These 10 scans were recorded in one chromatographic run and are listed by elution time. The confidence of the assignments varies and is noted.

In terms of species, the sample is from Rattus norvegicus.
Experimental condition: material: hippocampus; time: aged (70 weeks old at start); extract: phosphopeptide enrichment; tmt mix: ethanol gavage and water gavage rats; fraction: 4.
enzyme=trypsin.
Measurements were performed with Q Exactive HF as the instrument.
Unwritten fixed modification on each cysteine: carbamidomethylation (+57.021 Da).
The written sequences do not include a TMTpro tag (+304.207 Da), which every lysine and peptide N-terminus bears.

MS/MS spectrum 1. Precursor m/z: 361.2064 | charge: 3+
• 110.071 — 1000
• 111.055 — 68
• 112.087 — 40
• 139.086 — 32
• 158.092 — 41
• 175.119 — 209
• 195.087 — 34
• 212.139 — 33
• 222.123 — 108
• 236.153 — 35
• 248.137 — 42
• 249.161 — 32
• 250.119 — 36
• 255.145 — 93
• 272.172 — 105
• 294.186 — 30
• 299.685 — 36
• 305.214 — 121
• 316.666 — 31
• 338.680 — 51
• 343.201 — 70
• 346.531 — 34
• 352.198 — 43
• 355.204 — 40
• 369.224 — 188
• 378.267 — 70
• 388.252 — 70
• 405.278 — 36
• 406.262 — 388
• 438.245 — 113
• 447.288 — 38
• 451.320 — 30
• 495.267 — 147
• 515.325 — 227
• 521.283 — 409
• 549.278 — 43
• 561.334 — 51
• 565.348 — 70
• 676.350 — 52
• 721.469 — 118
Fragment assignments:
- 175.119: y1 +R
- 272.172: y2 +P
- 369.224: y3 +P
- 438.245: y4 +S[-18.0106]
- 676.350: y6 +HT
- 338.680: y6++
- 406.262: b1 +T
- 158.092: y1-NH3
- 255.145: y2-NH3
- 352.198: y3-NH3
- 521.283: y5-H2O
- 378.267: a1
- 515.325: a2
- 355.204: precursor-H2O+++
- 110.071: immonium H
- 112.087: immonium R-NH3
- 305.214: tag ion
Possible peptides:
1. THTS[-18.0106]PPR [0.80]
2. THT[-18.0106]SPPR [0.05]
The peaks do not settle the modification site.

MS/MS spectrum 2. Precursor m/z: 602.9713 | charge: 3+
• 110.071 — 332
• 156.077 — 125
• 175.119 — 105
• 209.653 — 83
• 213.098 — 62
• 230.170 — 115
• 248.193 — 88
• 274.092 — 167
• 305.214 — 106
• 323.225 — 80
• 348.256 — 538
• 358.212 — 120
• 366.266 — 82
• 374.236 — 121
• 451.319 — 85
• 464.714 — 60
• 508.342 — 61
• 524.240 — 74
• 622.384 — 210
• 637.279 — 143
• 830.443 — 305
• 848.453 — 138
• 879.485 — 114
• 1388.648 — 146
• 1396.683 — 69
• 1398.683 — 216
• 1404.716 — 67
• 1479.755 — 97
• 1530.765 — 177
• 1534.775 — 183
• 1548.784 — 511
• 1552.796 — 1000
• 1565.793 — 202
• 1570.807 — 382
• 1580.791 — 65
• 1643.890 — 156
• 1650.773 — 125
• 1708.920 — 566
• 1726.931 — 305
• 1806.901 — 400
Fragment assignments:
- 451.319: y1 +K
- 508.342: y2 +G
- 622.384: y4 +GG
- 879.485: y6 +QE
- 464.714: b5++
- 358.212: b4-H3PO4++
- 830.443: b5-H3PO4
- 348.256: a1
- 1806.901: precursor
- 305.214: tag ion
Possible peptides:
1. ARNS[+79.9663]DQEGGGK [0.90]
Peptide ends: one end was not made by the enzyme

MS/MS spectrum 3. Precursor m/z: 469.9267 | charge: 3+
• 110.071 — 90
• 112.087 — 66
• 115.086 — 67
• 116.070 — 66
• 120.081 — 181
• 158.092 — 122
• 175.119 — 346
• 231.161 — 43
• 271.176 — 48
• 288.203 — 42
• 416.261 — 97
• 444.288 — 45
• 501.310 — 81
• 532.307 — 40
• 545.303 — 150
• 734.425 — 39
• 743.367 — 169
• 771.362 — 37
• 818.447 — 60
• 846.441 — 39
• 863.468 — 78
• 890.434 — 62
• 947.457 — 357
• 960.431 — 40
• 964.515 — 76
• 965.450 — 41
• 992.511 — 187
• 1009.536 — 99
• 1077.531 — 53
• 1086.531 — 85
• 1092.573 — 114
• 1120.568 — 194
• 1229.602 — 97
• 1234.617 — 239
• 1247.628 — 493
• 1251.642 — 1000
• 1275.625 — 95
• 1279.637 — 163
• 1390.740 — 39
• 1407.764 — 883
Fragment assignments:
- 175.119: y1 +R
- 288.203: y2 +L
- 416.261: y3 +Q
- 545.303: y4 +E
- 743.367: y6 +S[-18.0106]E
- 890.434: y7 +F
- 947.457: y8 +G
- 231.161: b1++ +R
- 734.425: b4 +GFS[-18.0106]
- 863.468: b5 +E
- 992.511: b6 +E
- 1120.568: b7 +Q
- 158.092: y1-NH3
- 271.176: y2-NH3
- 501.310: b2-NH3
- 846.441: b5-NH3
- 964.515: a6
- 1092.573: a7
- 1407.764: precursor
- 112.087: immonium R-NH3
- 120.081: immonium F
Possible peptides:
1. RGFS[-18.0106]EEQLR [0.70]
2. RGFSE[-18.0106]EQLR [0.15]
The peaks do not settle the modification site.

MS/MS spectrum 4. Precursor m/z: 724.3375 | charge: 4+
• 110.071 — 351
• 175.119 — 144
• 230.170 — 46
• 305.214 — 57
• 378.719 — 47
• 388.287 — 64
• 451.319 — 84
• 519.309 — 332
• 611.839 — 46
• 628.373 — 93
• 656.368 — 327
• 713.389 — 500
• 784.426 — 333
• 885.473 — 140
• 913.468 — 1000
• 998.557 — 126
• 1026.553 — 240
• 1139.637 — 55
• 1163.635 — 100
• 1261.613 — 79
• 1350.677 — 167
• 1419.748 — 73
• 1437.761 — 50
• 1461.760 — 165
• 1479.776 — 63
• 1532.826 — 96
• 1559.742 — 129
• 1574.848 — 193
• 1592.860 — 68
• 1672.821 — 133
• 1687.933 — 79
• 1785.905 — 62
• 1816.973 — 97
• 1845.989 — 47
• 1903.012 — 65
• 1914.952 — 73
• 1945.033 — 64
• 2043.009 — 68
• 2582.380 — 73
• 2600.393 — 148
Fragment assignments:
- 175.119: y1 +R
- 519.309: b2 +VD
- 656.368: b3 +H
- 713.389: b4 +G
- 784.426: b5 +A
- 913.468: b6 +E
- 1026.553: b7 +I
- 1139.637: b8 +I
- 1261.613: y11-H3PO4
- 611.839: b9-H3PO4++
- 1437.761: b11-H3PO4
- 628.373: a3
- 885.473: a6
- 998.557: a7
- 110.071: immonium H
- 305.214: tag ion
Possible peptides:
1. VDHGAEIIT[+79.9663]QSPS[+79.9663]RSSVAS[+79.9663]PRR [0.15]
2. VDHGAEIITQS[+79.9663]PS[+79.9663]RSSVAS[+79.9663]PRR [0.15]
3. VDHGAEIIT[+79.9663]QSPSRS[+79.9663]SVAS[+79.9663]PRR [0.10]
4. VDHGAEIITQS[+79.9663]PSRS[+79.9663]SVAS[+79.9663]PRR [0.10]
The peaks do not settle the modification site.

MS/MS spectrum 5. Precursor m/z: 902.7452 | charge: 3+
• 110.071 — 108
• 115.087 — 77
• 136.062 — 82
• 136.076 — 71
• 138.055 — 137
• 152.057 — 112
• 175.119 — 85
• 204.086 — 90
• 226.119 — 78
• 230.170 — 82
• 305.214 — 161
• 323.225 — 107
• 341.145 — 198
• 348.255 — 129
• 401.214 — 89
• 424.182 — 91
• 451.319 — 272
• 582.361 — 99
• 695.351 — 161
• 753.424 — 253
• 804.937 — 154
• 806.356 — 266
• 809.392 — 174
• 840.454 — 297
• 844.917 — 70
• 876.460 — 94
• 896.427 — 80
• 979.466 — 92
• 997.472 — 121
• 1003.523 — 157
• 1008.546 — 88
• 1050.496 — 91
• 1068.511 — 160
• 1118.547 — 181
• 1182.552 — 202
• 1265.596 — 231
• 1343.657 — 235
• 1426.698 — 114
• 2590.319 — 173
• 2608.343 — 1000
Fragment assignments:
- 451.319: y1 +K
- 582.361: y2 +M
- 753.424: y4 +GN
- 840.454: y5 +S
- 1003.523: y6 +Y
- 1118.547: y7 +D
- 1343.657: y9 +PQ
- 695.351: b4
- 809.392: b5 +N
- 896.427: b6 +S
- 997.472: b7 +T
- 1068.511: b8 +A
- 1182.552: b9 +N
- 1426.698: y10-H3PO4
- 979.466: b7-H2O
- 1050.496: b8-H2O
- 1265.596: b10-H3PO4
- 226.119: PQ internal
- 341.145: PQD internal
- 136.076: immonium Y
- 305.214: tag ion
Possible peptides:
1. STSDNSTANT[+79.9663]PQDYSGNMK [0.99]
Peptide ends: one end was not made by the enzyme

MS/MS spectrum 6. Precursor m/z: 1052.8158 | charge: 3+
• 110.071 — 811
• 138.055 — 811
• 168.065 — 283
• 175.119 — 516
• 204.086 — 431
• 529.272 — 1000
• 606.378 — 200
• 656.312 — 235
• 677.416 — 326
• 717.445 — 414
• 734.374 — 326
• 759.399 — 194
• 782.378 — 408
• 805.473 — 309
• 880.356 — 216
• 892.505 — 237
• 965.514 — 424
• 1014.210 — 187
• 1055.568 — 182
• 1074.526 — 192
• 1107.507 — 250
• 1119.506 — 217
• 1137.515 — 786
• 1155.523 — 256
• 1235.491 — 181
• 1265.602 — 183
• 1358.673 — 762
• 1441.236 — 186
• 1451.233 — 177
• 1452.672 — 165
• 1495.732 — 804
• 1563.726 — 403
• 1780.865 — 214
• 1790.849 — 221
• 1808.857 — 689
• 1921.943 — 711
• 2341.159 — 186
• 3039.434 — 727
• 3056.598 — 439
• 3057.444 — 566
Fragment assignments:
- 175.119: y1 +R
- 529.272: y4 +PQE
- 880.356: y7 +PSS[+79.9663]
- 1235.491: y10 +PEE
- 606.378: b3 +STL
- 677.416: b4 +A
- 805.473: b5 +Q
- 892.505: b6 +S
- 1055.568: b7 +Y
- 1358.673: b10 +TSD
- 1495.732: b11 +H
- 1808.857: b14 +PSE
- 1921.943: b15 +L
- 1074.526: b17++ +PE
- 782.378: y7-H3PO4
- 1137.515: y10-H3PO4
- 1563.726: y14-H3PO4
- 1790.849: b14-H2O
- 1265.602: b21-H3PO4++
- 1780.865: a14
- 110.071: immonium H
Possible peptides:
1. STLAQSYTSDHPSELPEEPSS[+79.9663]PQER [0.90]
2. STLAQSYTSDHPSELPEEPS[+79.9663]SPQER [0.10]
The peaks do not settle the modification site.
Peptide ends: one end was not made by the enzyme

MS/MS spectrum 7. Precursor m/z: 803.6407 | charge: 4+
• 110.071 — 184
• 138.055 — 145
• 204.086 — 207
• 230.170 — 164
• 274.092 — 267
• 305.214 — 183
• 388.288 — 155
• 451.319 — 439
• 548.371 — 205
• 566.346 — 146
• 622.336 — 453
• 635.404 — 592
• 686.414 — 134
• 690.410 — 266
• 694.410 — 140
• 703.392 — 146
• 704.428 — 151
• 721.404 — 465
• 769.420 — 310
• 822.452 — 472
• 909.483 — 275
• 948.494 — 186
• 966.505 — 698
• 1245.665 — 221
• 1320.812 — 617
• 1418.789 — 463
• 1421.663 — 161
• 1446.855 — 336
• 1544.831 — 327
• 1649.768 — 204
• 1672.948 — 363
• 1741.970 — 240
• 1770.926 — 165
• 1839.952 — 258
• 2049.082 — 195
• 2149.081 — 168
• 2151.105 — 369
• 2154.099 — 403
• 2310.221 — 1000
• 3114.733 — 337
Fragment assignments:
- 451.319: y1 +K
- 635.404: y3 +PS
- 1418.789: y7
- 622.336: b3 +TES
- 721.404: b4 +V
- 822.452: b5 +T
- 909.483: b6 +S
- 966.505: b7 +G
- 704.428: y4-H3PO4
- 1320.812: y7-H3PO4
- 1544.831: y9-H3PO4
- 1770.926: y11-H3PO4
- 703.392: b4-H2O
- 948.494: b7-H2O
- 1245.665: b10-H3PO4
- 305.214: tag ion
Possible peptides:
1. TESVTSGPLS[+79.9663]PEGS[+79.9663]PSKS[+79.9663]PSK [0.95]

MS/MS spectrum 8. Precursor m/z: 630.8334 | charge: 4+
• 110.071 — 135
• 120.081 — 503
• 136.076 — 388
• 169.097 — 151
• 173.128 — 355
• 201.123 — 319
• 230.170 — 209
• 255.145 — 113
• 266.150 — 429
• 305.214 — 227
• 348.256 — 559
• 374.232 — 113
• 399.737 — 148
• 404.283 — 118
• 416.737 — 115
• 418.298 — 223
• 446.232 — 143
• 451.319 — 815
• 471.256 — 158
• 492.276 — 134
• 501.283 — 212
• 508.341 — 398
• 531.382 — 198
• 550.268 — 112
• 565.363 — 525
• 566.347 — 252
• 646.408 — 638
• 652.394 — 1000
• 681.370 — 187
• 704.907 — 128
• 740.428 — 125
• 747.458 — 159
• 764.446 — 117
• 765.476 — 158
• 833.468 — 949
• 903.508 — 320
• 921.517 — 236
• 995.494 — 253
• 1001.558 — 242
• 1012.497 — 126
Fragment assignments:
- 451.319: y1 +K
- 566.347: y2 +N[+0.9840]
- 764.446: y4 +PT
- 418.298: b1 +I
- 531.382: b2 +L
- 646.408: b3 +D
- 747.458: b4 +T
- 921.517: b6 +SS
- 833.468: y5-H2O
- 1001.558: y7-H2O
- 501.283: y7-H2O++
- 903.508: b6-H2O
- 305.214: tag ion
Possible peptides:
1. ILDTSSLT[+79.9663]QSAPASPTN[+0.9840]K [0.70]

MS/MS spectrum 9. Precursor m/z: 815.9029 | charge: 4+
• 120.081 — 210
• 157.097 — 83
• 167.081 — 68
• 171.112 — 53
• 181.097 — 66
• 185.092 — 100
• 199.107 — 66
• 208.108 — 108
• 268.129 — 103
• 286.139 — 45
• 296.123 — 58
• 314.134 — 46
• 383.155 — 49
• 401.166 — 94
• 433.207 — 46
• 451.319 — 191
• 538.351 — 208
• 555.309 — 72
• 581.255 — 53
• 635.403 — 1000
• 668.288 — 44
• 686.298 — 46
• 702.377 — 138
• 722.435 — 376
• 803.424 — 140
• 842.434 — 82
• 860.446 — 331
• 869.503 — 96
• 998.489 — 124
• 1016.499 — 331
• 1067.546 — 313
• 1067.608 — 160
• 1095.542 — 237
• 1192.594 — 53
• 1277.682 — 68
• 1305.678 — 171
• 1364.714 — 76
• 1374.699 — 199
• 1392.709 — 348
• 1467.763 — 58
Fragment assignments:
- 451.319: y1 +K
- 538.351: y2 +S
- 635.403: y3 +P
- 722.435: y4 +S
- 869.503: y5 +F
- 1067.608: y7 +PT
- 1467.763: y11
- 555.309: b2 +SY
- 702.377: b3 +F
- 803.424: b4 +T
- 860.446: b5 +G
- 842.434: b5-H2O
- 1016.499: b7-H3PO4
- 157.097: SP-CO internal
- 167.081: SP-H2O internal
- 171.112: TP-CO internal
- 181.097: TP-H2O internal
- 185.092: SP internal
- 199.107: TP internal
- 268.129: PST-H2O internal
- 286.139: PST internal
- 296.123: PSE-H2O internal
- 314.134: PSE internal
- 401.166: PSES internal
- 433.207: SPTF internal
- 120.081: immonium F
Possible peptides:
1. SYFTGSS[+79.9663]PPLSPSTPSESPTFSPSK [0.55]
2. SYFTGS[+79.9663]SPPLSPSTPSESPTFSPSK [0.20]
3. SYFTGSSPPLS[+79.9663]PSTPSESPTFSPSK [0.15]
4. SYFTGSSPPLSPST[+79.9663]PSESPTFSPSK [0.05]
The peaks do not settle the modification site.

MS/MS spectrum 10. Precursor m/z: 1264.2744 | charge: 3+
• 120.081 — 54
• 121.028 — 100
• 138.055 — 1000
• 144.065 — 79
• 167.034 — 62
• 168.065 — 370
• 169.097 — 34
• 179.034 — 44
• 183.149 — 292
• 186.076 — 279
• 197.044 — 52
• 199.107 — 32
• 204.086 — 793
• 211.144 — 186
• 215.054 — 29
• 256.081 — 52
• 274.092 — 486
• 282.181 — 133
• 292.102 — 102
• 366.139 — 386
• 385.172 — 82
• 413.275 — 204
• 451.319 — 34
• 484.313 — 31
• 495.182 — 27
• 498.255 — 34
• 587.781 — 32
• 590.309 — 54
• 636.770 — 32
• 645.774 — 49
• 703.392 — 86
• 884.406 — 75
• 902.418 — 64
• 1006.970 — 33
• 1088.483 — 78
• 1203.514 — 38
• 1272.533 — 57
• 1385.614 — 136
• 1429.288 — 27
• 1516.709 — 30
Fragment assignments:
- 413.275: y4
- 484.313: y5 +A
- 902.418: b5
- 1088.483: b7 +GE
- 1203.514: b8 +D
- 1516.709: b11 +SLL
- 590.309: b3-H3PO4
- 703.392: b4-H3PO4
- 884.406: b5-H2O
- 1272.533: b9-H2O
- 1385.614: b10-H2O
- 120.081: immonium F
Possible peptides:
1. TDS[+79.9663]LTGEDSLLDCSLLSNPTADLLDEFAPIAL [0.80]
2. T[+79.9663]DSLTGEDSLLDCSLLSNPTADLLDEFAPIAL [0.05]
The peaks do not settle the modification site.